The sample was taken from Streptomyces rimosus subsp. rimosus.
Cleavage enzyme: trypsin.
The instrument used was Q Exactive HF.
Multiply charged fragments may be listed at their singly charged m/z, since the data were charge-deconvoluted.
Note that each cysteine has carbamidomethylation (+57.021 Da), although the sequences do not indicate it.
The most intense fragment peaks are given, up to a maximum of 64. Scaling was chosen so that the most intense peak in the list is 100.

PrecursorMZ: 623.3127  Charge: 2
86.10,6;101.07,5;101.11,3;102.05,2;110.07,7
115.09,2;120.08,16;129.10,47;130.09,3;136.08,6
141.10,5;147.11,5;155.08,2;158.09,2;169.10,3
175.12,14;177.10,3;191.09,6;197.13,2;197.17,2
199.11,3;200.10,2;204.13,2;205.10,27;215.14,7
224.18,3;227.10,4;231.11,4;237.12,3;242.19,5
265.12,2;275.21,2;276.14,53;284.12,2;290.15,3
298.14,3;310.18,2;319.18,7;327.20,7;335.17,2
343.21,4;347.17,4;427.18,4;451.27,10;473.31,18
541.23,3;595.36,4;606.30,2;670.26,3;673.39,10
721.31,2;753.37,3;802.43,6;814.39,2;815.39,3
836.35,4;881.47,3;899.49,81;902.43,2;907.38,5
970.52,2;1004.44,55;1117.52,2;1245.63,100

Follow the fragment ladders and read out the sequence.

Precursor at m/z 623.3127 and 2+, hence neutral mass 1244.611 Da.

y ions in order from the C-terminus, measured from water plus a proton (19.018):
y1 147.11: +128.09 = K
y2 204.13: +57.02 = G
y3 335.17: +131.04 = M
y 721.31: +386.14 = an unresolved gap
y 836.35: +115.04 = D
y 907.38: +71.03 = A
y 1004.44: +97.06 = P
y 1117.52: +113.08 = L/I
What is left from the last y ion to MH+: 128.10 = K

These singly charged ions give only part of the sequence: KLPAD[386.14]MGK. I and L are not distinguished.

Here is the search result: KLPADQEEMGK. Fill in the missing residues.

QEE accounts for the 386.14 gap (calc. 386.144).
The whole peptide comes to 1244.607 Da, against 1244.611 measured.

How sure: confident
Assignments: y1 = 147.11 | y2 = 204.13 | y3 = 335.17 | y6 = 721.31 | y7 = 836.35 | y8 = 907.38 | y9 = 1004.44 | y10 = 1117.52 | b2 = 242.19 | y1-H2O = 129.10 | y1-NH3 = 130.09 | b2-H2O = 224.18 | a1 = 101.11 | imm. L/I = 86.10 | imm. Q = 101.07 | imm. E = 102.05